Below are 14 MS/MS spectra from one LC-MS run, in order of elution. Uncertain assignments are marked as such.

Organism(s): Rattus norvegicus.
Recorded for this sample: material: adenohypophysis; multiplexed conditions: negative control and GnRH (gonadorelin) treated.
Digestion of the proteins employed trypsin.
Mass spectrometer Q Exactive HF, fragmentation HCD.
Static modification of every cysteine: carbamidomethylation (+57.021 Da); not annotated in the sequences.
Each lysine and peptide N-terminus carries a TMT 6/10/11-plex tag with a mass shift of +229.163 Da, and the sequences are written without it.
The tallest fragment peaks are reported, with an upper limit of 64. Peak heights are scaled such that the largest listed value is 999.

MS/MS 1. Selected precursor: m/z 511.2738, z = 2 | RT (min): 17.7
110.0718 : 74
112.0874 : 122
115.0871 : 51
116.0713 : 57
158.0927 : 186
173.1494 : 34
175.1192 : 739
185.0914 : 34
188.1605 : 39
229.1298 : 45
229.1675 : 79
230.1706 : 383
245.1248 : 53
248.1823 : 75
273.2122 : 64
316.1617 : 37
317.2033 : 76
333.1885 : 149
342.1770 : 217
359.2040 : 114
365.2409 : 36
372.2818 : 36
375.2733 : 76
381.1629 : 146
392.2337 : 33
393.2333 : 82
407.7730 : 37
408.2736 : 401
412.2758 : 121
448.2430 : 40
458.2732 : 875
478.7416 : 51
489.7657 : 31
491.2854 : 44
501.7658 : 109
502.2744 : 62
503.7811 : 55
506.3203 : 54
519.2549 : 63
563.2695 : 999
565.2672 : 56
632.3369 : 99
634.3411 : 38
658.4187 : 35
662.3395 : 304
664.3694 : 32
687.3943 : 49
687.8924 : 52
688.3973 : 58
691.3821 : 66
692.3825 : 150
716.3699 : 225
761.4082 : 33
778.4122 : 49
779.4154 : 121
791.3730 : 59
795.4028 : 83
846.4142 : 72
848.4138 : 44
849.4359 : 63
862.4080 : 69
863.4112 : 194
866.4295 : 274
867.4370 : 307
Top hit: SMDVPSR as its M+1 isotope (confidence 90%)
Mods: only the fixed ones; Explained intensity: 50%; Residues the ladder does not order: P5-S6
Ion assignments:
* 112.0874 = immonium R-17
* 158.0927 = y1-17
* 175.1192 = y1
* 185.0914 = internal PS
* 230.1706 = whole tag
* 245.1248 = y2-17
* 317.2033 = b1
* 342.1770 = y3-17
* 359.2040 = y3
* 448.2430 = b2
* 458.2732 = y4
* 501.7658 = prec-18(2+)
* 563.2695 = b3
* 634.3411 = a4
* 662.3395 = b4

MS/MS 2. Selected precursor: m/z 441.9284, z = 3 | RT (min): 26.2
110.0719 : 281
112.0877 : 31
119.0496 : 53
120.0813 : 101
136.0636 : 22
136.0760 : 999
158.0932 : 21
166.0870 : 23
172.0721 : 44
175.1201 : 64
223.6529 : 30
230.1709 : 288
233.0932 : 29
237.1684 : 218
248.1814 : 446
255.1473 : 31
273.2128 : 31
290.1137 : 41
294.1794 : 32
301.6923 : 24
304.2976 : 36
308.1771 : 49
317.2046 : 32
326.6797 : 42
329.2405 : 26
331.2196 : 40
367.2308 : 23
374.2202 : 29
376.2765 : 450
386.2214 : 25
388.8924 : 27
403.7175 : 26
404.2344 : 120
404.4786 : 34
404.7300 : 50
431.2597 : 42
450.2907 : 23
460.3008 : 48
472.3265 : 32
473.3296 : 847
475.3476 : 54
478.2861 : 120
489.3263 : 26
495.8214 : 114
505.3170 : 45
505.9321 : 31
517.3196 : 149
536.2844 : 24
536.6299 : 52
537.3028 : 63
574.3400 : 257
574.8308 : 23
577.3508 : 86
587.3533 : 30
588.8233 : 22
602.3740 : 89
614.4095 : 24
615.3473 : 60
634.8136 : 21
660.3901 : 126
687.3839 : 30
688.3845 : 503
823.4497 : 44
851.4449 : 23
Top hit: SSLGNYPK (confidence 99%)
Mods: only the fixed ones; Explained intensity: 61%; Residues the ladder does not order: none
Ion assignments:
* 136.0760 = immonium Y
* 172.0721 = internal GN
* 230.1709 = whole tag
* 237.1684 = y2(2+)
* 317.2046 = b1
* 376.2765 = y1
* 386.2214 = b2-18
* 404.2344 = b2
* 473.3296 = y2
* 489.3263 = a3
* 517.3196 = b3
* 574.3400 = b4
* 660.3901 = a5
* 688.3845 = b5
* 823.4497 = a6
* 851.4449 = b6

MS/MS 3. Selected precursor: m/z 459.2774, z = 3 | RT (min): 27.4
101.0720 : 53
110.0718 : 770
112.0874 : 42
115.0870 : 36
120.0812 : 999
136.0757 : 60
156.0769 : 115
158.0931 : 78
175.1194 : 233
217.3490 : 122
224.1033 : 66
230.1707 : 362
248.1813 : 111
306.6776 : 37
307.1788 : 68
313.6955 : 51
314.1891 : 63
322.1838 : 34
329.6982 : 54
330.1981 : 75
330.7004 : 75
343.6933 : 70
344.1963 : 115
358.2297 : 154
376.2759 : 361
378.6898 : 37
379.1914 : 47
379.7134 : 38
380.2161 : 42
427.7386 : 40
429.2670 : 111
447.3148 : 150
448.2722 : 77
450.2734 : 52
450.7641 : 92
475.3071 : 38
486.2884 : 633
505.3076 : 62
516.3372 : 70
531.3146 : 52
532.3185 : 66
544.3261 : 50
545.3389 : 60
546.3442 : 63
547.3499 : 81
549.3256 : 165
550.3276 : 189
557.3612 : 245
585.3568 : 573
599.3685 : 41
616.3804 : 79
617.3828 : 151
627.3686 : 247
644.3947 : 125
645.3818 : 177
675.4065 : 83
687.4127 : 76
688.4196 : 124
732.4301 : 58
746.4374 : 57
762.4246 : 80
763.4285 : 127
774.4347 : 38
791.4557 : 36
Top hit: QAGVFQS(-18.01)AK (confidence 90%)
Mods: dehydration on S7; Explained intensity: 50%; Residues the ladder does not order: none
Ion assignments:
* 101.0720 = immonium Q
* 120.0812 = immonium F
* 230.1707 = whole tag
* 313.6955 = y4-18(2+)
* 314.1891 = y4-17(2+)
* 358.2297 = b1
* 376.2759 = y1
* 429.2670 = b2
* 447.3148 = y2
* 486.2884 = b3
* 516.3372 = y3
* 557.3612 = a4
* 585.3568 = b4
* 627.3686 = y4-17
* 644.3947 = y4
* 732.4301 = b5
* 774.4347 = y5-17
* 791.4557 = y5

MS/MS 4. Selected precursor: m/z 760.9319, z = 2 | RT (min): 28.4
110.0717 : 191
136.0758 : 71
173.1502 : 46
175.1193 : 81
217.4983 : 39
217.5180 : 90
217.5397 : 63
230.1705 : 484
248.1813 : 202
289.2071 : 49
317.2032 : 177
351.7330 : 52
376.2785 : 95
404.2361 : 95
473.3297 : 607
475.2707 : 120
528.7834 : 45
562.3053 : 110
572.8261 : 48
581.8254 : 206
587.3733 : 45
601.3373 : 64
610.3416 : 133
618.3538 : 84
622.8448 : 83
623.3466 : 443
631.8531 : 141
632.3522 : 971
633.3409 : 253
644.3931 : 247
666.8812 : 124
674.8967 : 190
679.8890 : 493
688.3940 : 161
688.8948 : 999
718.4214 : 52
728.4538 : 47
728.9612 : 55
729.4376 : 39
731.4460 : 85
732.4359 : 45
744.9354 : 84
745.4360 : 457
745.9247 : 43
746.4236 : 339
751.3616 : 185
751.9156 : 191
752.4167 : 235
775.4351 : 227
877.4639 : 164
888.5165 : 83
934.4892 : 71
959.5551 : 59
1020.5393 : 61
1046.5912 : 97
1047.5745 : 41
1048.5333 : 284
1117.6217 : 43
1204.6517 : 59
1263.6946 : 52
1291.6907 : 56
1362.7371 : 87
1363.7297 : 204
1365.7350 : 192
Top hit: SSASAIMGNPK (confidence 99%)
Mods: only the fixed ones; Explained intensity: 38%; Residues the ladder does not order: none
Ion assignments:
* 230.1705 = whole tag
* 289.2071 = a1
* 317.2032 = b1
* 376.2785 = y1
* 404.2361 = b2
* 473.3297 = y2
* 475.2707 = b3
* 562.3053 = b4
* 587.3733 = y3
* 633.3409 = b5
* 644.3931 = y4
* 746.4236 = b6
* 751.9156 = prec-18(2+)
* 752.4167 = prec-17(2+)
* 775.4351 = y5
* 877.4639 = b7
* 888.5165 = y6
* 934.4892 = b8
* 959.5551 = y7
* 1020.5393 = a9
* 1046.5912 = y8
* 1048.5333 = b9
* 1117.6217 = y9
* 1204.6517 = y10

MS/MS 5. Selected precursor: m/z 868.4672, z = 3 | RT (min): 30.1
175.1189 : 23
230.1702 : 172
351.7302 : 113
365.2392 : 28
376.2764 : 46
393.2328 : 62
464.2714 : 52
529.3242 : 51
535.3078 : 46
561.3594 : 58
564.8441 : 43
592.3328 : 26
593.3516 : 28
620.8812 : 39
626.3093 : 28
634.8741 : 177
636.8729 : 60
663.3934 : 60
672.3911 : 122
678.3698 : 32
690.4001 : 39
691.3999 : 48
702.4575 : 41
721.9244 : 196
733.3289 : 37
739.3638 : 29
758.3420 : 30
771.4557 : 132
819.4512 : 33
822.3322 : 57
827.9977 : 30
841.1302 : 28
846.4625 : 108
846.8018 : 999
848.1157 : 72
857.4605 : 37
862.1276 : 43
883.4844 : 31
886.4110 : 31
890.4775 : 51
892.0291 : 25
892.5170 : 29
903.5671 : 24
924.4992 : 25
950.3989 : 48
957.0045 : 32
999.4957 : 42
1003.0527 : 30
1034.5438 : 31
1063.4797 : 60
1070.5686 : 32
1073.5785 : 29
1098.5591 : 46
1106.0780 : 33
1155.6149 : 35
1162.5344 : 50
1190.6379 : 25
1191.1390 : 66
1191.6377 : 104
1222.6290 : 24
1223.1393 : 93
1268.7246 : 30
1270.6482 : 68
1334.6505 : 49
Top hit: YAAGVGYKPM(+15.99)AEAEEANK as its M+1 isotope (confidence 80%); else YAAGVGYKP(+15.99)MAEAEEANK as its M+1 isotope (confidence 20%)
These differ only in where the modification sits.
Ion assignments (first sequence):
* 230.1702 = whole tag
* 365.2392 = a1
* 376.2764 = y1
* 393.2328 = b1
* 464.2714 = b2
* 535.3078 = b3
* 561.3594 = y3
* 592.3328 = b4
* 634.8741 = b8(2+)
* 672.3911 = y4-18
* 690.4001 = y4
* 691.3999 = b5
* 819.4512 = y5
* 846.4625 = y11(2+)
* 846.8018 = prec-64(3+)
* 862.1276 = prec-18(3+)
* 883.4844 = b13-18(2+)
* 890.4775 = y6
* 957.0045 = b14(2+)
* 1034.5438 = y15(2+)
* 1268.7246 = b8
* 1270.6482 = y10-64
* 1334.6505 = y10

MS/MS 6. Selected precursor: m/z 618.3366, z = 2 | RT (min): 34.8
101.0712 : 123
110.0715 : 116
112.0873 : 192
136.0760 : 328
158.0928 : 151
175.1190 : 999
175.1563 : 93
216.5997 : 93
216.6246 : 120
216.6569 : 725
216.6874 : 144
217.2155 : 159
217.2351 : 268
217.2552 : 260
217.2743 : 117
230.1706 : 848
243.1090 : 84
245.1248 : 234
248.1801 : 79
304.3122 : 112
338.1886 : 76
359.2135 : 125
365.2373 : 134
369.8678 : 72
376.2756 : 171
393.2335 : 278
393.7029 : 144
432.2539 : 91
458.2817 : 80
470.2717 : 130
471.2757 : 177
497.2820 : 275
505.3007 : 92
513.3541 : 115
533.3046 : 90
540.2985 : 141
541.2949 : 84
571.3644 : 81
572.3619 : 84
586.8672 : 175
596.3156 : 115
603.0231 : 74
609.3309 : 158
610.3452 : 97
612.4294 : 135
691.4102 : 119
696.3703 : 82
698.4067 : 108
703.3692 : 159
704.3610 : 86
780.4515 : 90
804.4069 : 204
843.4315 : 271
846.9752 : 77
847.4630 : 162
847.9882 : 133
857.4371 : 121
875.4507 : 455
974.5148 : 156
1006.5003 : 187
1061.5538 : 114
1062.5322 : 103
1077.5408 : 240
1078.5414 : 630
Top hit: YFYTAVSR (confidence 99%)
Mods: only the fixed ones; Explained intensity: 44%; Residues the ladder does not order: none
Ion assignments:
* 112.0873 = immonium R-17
* 136.0760 = immonium Y
* 158.0928 = y1-17
* 175.1190 = y1
* 230.1706 = whole tag
* 245.1248 = y2-17
* 365.2373 = a1
* 393.2335 = b1
* 432.2539 = y4
* 533.3046 = y5
* 540.2985 = b2
* 609.3309 = prec-18(2+)
* 696.3703 = y6
* 703.3692 = b3
* 804.4069 = b4
* 843.4315 = y7
* 857.4371 = b5-18
* 875.4507 = b5
* 974.5148 = b6
* 1061.5538 = b7

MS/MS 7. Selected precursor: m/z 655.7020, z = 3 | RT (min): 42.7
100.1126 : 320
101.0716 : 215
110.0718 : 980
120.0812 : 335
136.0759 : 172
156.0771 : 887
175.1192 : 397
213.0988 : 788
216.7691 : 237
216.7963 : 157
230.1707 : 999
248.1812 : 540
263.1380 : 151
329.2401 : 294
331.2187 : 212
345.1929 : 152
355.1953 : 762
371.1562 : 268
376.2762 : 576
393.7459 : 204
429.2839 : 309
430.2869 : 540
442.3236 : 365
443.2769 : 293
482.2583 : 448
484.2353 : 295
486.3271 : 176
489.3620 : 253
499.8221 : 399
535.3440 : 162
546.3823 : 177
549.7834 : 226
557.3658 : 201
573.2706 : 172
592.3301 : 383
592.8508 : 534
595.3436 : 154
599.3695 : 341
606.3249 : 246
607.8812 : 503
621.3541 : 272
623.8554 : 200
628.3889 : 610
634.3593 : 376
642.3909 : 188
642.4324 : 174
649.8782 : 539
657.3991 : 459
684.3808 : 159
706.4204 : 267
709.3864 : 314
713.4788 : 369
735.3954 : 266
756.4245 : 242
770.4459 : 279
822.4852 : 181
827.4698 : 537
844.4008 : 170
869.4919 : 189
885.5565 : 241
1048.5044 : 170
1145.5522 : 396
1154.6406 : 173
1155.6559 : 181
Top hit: RFGVPVIADGGIQNVGH (confidence 99%)
Mods: only the fixed ones; Explained intensity: 38%; Residues the ladder does not order: R1-P5
Ion assignments:
* 101.0716 = immonium Q
* 110.0718 = immonium H
* 120.0812 = immonium F
* 156.0771 = y1
* 213.0988 = y2
* 230.1707 = whole tag
* 393.7459 = b5(2+)
* 443.2769 = b6(2+)
* 484.2353 = y10(2+)
* 499.8221 = b7(2+)
* 535.3440 = b8(2+)
* 592.8508 = b9(2+)
* 621.3541 = b10(2+)
* 649.8782 = b11(2+)
* 706.4204 = b12(2+)
* 770.4459 = b13(2+)
* 827.4698 = b14(2+)
* 885.5565 = b6

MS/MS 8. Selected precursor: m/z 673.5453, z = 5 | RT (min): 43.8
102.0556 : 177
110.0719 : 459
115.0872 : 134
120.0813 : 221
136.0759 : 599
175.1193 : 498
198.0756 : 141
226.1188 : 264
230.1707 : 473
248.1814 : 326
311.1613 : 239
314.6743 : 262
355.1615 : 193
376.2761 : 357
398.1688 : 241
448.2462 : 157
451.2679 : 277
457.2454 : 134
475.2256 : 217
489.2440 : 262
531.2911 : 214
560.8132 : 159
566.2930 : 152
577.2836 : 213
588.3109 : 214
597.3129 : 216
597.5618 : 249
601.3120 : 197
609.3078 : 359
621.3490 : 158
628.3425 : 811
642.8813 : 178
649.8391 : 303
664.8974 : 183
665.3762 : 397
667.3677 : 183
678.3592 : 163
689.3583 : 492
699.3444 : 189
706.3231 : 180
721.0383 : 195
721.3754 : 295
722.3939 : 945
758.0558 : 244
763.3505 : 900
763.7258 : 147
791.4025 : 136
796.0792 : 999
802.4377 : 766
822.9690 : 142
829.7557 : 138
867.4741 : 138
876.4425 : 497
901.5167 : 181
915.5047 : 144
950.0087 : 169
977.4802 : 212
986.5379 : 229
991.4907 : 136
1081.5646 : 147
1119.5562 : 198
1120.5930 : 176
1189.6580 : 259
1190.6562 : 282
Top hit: AM(+15.99)EEGLTPQEICDKYHAIHVDIYR as its M+1 isotope (confidence 95%)
Mods: oxidation on M2; Explained intensity: 39%; Residues the ladder does not order: A1-M2, E10-H16, I18-V20, I22-Y23
Ion assignments:
* 102.0556 = immonium E
* 110.0719 = immonium H
* 136.0759 = immonium Y
* 175.1193 = y1
* 230.1707 = whole tag
* 355.1615 = internal PQE
* 448.2462 = b2
* 451.2679 = y3
* 566.2930 = y4
* 577.2836 = b3
* 706.3231 = b4
* 721.0383 = y15(3+)
* 721.3754 = y15(3+) 13C
* 763.3505 = b5
* 763.7258 = y16(3+)
* 796.0792 = y17(3+)
* 829.7557 = y18(3+)
* 876.4425 = b6
* 915.5047 = y7
* 977.4802 = b7
* 986.5379 = y8

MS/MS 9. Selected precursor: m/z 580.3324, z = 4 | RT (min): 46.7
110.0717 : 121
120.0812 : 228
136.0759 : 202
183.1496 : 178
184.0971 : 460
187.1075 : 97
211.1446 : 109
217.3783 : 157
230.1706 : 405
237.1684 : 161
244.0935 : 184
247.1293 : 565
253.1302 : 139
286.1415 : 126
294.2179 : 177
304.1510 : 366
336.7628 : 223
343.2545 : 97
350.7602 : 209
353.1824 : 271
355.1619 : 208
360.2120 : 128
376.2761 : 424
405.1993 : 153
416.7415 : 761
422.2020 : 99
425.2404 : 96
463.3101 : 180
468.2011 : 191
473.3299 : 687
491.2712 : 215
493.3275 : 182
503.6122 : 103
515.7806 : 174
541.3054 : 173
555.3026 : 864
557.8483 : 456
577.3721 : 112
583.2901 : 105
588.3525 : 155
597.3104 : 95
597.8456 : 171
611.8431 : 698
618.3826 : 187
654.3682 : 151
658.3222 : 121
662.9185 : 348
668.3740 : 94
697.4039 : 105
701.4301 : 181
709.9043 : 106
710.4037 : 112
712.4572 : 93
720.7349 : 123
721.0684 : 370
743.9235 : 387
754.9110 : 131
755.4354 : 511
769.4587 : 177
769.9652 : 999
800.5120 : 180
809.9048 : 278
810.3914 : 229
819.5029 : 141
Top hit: KIPNIEMSDLSFSK, carrying a sodium ion in place of a proton (+21.982 Da) at an undetermined site (confidence 40%)
Ion assignments:
* 120.0812 = immonium F
* 230.1706 = whole tag
* 294.2179 = b1(2+)
* 350.7602 = b2(2+)
* 376.2761 = y1
* 463.3101 = y2
* 577.3721 = b6(2+)
* 583.2901 = y8(2+)
* 697.4039 = y4
* 754.9110 = b9(2+)
* 809.9048 = y12(2+)

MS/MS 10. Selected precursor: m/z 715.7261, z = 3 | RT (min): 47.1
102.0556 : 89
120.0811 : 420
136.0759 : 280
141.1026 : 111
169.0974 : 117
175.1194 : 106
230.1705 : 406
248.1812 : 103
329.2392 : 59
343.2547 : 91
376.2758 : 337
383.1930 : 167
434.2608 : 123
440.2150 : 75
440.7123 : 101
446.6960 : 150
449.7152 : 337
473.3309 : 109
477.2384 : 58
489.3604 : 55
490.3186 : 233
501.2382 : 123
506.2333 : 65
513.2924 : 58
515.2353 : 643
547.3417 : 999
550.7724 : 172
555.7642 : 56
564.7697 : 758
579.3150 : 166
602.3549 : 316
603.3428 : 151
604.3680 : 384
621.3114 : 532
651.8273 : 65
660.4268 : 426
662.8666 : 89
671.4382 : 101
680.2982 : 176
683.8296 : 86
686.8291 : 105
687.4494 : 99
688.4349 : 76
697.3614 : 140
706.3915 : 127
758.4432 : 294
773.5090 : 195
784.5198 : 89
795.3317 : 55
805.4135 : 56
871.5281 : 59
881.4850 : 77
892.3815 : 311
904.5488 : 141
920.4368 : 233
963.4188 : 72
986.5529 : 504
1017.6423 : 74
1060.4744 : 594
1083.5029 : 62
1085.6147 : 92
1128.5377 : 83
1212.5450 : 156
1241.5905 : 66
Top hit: QHSN(+0.98)SNMVIMLIGNK (confidence 45%); else QHSNSN(+0.98)MVIMLIGNK (confidence 30%); else Q(+0.98)HSNSNMVIMLIGNK (confidence 20%)
These differ only in where the modification sits.
Ion assignments (first sequence):
* 230.1705 = whole tag
* 376.2758 = y1
* 440.7123 = b6-18(2+)
* 449.7152 = b6(2+)
* 490.3186 = y2
* 506.2333 = b7-18(2+)
* 515.2353 = b7(2+)
* 547.3417 = y3
* 555.7642 = b8-18(2+)
* 564.7697 = b8(2+)
* 621.3114 = b9(2+)
* 660.4268 = y4
* 686.8291 = b10(2+)
* 773.5090 = y5
* 904.5488 = y6
* 1017.6423 = y7
* 1128.5377 = b8

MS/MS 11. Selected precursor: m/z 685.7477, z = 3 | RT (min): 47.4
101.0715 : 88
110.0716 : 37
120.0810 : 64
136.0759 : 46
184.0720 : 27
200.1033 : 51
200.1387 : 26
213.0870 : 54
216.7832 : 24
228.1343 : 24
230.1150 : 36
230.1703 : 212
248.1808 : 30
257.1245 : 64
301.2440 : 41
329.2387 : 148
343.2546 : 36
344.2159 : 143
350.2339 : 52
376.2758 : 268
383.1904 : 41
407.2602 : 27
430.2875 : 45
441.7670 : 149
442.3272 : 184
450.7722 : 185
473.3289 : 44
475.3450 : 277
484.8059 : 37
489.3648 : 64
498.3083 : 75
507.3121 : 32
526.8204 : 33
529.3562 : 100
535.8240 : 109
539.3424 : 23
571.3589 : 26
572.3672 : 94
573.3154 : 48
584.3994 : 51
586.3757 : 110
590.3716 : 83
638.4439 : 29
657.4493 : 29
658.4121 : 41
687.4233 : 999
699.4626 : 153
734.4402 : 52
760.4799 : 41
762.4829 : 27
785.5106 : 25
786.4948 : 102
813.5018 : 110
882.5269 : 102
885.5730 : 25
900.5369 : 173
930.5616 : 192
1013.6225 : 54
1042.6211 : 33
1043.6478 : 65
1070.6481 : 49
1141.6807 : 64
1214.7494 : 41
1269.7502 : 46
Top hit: SIVGLNSLGAQVPDVK (confidence 99%)
Mods: only the fixed ones; Explained intensity: 62%; Residues the ladder does not order: S1-I2
Ion assignments:
* 101.0715 = immonium Q
* 200.1033 = internal AQ
* 200.1387 = internal LN-28
* 213.0870 = internal PD
* 228.1343 = internal LN
* 230.1703 = whole tag
* 257.1245 = internal GAQ
* 344.2159 = y4(2+)
* 376.2758 = y1
* 430.2875 = b2
* 475.3450 = y2
* 529.3562 = b3
* 572.3672 = y3-18
* 586.3757 = b4
* 590.3716 = y3
* 687.4233 = y4
* 699.4626 = b5
* 785.5106 = a6
* 786.4948 = y5
* 813.5018 = b6
* 882.5269 = b7-18
* 900.5369 = b7
* 1013.6225 = b8
* 1042.6211 = y8
* 1070.6481 = b9
* 1141.6807 = b10
* 1269.7502 = b11

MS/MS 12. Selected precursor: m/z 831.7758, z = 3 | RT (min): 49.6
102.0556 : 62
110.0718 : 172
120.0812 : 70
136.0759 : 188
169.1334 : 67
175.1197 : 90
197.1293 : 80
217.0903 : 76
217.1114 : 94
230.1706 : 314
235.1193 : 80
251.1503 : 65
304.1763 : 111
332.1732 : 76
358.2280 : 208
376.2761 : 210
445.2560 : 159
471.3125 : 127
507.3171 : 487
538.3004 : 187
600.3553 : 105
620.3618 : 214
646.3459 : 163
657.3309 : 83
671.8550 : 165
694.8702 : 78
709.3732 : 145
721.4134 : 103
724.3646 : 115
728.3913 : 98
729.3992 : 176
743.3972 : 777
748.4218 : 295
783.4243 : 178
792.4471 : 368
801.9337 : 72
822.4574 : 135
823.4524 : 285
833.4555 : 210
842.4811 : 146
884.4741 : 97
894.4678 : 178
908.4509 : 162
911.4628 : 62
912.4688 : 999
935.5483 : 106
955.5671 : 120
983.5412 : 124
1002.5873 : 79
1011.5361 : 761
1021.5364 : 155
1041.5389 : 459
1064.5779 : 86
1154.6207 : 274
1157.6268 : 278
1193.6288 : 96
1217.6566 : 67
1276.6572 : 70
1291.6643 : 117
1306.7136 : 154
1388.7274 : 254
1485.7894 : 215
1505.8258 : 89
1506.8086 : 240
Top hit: SVSAFAPICNPVLCPW(+31.99)GK (confidence 40%)
Ion assignments:
* 120.0812 = immonium F
* 230.1706 = whole tag
* 376.2761 = y1
* 721.4134 = b5
* 748.4218 = y4
* 792.4471 = b6
* 908.4509 = y5
* 1002.5873 = b8
* 1021.5364 = y6
* 1217.6566 = y8
* 1276.6572 = b10

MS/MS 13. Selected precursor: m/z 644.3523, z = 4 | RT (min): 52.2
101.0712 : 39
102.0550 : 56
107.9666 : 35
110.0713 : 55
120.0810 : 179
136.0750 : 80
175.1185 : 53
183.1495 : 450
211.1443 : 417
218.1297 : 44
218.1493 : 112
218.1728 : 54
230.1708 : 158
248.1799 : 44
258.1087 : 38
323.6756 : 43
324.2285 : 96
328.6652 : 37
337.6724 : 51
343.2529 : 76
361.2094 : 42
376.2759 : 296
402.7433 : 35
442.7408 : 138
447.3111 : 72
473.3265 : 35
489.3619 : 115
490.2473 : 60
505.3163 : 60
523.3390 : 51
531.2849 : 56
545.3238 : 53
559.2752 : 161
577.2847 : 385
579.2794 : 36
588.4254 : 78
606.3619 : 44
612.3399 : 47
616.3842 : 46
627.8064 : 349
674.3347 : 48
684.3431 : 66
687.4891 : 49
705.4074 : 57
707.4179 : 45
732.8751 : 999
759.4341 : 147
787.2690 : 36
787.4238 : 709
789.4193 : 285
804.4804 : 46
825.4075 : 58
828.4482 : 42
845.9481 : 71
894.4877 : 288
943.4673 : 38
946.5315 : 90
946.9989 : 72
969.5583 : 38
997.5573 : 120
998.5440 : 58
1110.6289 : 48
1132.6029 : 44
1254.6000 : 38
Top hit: MESPIPILPLPTPDSETEK with a sodium ion in place of a proton (+21.982 Da); the site is not settled (confidence 90%)
Ion assignments:
* 102.0550 = immonium E
* 183.1495 = internal PI-28
* 211.1443 = internal PI
* 230.1708 = whole tag
* 324.2285 = internal IPI
* 361.2094 = b1
* 376.2759 = y1
* 490.2473 = b2
* 505.3163 = y2
* 559.2752 = b3-18
* 577.2847 = b3
* 579.2794 = y8(2+)
* 606.3619 = y3
* 627.8064 = y9(2+)
* 674.3347 = b4
* 684.3431 = y10(2+)
* 732.8751 = y11(2+)
* 787.4238 = b5
* 789.4193 = y12(2+)
* 845.9481 = y13(2+)
* 894.4877 = y14(2+)
* 969.5583 = a7
* 997.5573 = b7
* 1110.6289 = b8
* 1254.6000 = y9

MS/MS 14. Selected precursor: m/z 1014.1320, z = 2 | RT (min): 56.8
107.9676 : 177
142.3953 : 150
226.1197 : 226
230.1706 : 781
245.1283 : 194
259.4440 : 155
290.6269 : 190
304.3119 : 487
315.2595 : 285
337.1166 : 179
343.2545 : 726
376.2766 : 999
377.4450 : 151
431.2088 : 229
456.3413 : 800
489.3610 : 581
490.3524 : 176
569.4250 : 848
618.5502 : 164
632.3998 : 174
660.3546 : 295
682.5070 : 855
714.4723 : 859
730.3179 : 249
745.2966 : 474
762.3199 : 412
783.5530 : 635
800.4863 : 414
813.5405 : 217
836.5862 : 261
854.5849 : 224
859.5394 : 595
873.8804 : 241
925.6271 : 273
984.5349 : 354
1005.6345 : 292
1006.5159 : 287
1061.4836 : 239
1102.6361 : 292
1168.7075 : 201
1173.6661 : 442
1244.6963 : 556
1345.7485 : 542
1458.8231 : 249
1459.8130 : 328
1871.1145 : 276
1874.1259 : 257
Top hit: ILLLTAAQDAAEVLK (confidence 99%)
Mods: only the fixed ones; Explained intensity: 58%; Residues the ladder does not order: Q8-D9, A10-V13
Ion assignments:
* 230.1706 = whole tag
* 315.2595 = a1
* 343.2545 = b1
* 376.2766 = y1
* 456.3413 = b2
* 489.3610 = y2
* 569.4250 = b3
* 682.5070 = b4
* 783.5530 = b5
* 836.5862 = b6-18
* 854.5849 = b6
* 859.5394 = y6
* 925.6271 = b7
* 1005.6345 = prec-17(2+)
* 1102.6361 = y8
* 1168.7075 = b9
* 1173.6661 = y9
* 1244.6963 = y10
* 1345.7485 = y11
* 1458.8231 = y12